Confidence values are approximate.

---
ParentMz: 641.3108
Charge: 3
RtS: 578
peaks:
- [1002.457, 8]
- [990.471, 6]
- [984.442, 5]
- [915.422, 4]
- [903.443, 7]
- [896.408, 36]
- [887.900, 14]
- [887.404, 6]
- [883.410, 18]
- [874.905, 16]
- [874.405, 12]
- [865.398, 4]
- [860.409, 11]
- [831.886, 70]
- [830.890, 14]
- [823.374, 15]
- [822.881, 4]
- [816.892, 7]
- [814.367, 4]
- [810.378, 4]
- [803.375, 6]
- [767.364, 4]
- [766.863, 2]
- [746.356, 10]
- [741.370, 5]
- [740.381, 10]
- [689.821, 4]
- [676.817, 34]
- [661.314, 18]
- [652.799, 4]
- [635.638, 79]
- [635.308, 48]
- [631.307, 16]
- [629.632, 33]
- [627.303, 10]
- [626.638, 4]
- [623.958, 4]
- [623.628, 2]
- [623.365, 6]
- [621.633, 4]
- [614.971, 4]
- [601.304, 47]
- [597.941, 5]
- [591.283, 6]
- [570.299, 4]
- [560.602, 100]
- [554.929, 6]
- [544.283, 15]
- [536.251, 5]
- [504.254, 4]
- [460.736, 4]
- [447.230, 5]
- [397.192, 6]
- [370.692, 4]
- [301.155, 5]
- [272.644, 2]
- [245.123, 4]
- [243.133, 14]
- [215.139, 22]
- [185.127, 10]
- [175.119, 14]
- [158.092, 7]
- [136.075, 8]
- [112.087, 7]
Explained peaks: 175.119 -> y1 +R, 447.230 -> y4 +GQS, 544.283 -> y5 +P, 272.644 -> y5^2+, 601.304 -> y6 +G, 301.155 -> y6^2+, 460.736 -> y8^2+ +YR, 504.254 -> y9^2+ +S, 591.283 -> y11^2+ +SS, 676.817 -> y13^2+ +GN, 560.602 -> y16^3+ +GNR, 243.133 -> b2 +LE, 570.299 -> b5 +GNR, 915.422 -> b9, 1002.457 -> b10 +S, 661.314 -> b12^2+ +YR, 689.821 -> b13^2+ +G, 766.863 -> b15^2+ +PG, 830.890 -> b16^2+ +Q, 874.405 -> b17^2+ +S, 158.092 -> y1-NH3, 245.123 -> y2-NH3, 740.381 -> y7-NH3, 370.692 -> y7-NH3^2+, 903.443 -> y8-NH3, 990.471 -> y9-NH3, 746.356 -> y14-NH3^2+, 803.375 -> y15-NH3^2+, 831.886 -> y16-NH3^2+, 896.408 -> y17-NH3^2+, 810.378 -> b8-H2O, 984.442 -> b10-H2O, 652.799 -> b12-NH3^2+, 865.398 -> b17-H2O^2+, 215.139 -> a2, 635.308 -> p-H2O^3+, 635.638 -> p-NH3^3+, 112.087 -> imm R-NH3, 136.075 -> imm Y, 767.364 -> b15^2+ 13C, 874.905 -> b17^2+ 13C
Call: LEGNRGNSSSYRGPGQSR (confidence 99%)
Elemental formula: C76H124N30O29
Calculated mass: 1920.9150 Da
Precursor mass error: -2.3 ppm
Explained intensity: 77%
Neutral mass: 1920.911 Da

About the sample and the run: The sample was taken from Homo sapiens. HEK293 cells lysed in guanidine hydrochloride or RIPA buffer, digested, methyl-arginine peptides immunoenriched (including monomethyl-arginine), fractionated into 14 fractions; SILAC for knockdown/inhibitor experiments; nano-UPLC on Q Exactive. Sample conditions: strain: HEK293; material: cells; extract: total proteome; method: SILAC labelling; fraction: 02. Proteins were proteolysed with trypsin. Method used for fragmentation: HCD.